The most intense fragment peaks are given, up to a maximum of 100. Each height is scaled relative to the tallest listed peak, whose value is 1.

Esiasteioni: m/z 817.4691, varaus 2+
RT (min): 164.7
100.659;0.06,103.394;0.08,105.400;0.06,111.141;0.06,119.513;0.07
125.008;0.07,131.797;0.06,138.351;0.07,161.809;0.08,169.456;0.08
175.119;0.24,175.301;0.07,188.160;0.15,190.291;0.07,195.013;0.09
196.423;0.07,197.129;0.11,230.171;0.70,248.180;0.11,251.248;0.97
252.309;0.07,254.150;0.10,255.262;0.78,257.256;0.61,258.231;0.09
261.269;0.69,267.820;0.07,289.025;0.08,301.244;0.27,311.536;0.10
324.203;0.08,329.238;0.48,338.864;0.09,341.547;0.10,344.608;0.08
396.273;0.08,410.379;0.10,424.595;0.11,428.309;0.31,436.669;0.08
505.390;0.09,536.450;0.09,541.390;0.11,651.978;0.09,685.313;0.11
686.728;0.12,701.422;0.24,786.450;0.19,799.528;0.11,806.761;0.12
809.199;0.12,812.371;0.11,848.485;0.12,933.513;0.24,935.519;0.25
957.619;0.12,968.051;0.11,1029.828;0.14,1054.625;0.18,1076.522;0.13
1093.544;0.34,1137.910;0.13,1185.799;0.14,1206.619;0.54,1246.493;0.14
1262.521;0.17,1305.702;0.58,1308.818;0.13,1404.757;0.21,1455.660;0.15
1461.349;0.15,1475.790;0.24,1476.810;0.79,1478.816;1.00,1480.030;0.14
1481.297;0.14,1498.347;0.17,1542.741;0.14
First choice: (+229.16)-VVLC(+57.02)FSPVGSALR
Confidence: almost certain
Alternatives: n/a
PTMs: a TMT 6/10/11-plex tag on the N-terminus and carbamidomethylation on C4; Error: +0.7 ppm; Matched intensity: 31%; Bonds covered: 7 of 12; Protein match: Dynein heavy chain, axonemal (MGAL_10B063050, A0A8B6DPS1)
Marked peaks: 175.119 [y1] | 230.171 [cleaved tag] | 254.150 [internal PVG] | 301.244 [a1] | 329.238 [b1] | 428.309 [b2] | 541.390 [b3] | 701.422 [b4] | 786.450 [y8] | 848.485 [b5] | 933.513 [y9] | 935.519 [b6] | 1076.522 [y10-NH3] | 1093.544 [y10] | 1206.619 [y11] | 1305.702 [y12]

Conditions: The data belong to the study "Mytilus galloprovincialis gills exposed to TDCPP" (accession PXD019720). The analysed material came from Mytilus galloprovincialis. Experimental condition: run type: fraction series; material: gills; mixed conditions: control, solvent control (acetone) and TDCPP 10 µg/L at 7 and 28 days; extract: high pH reversed-phase peptide fraction; fraction: fraction 8. Digestion of the proteins employed trypsin. Spectrometer: LTQ Orbitrap Elite.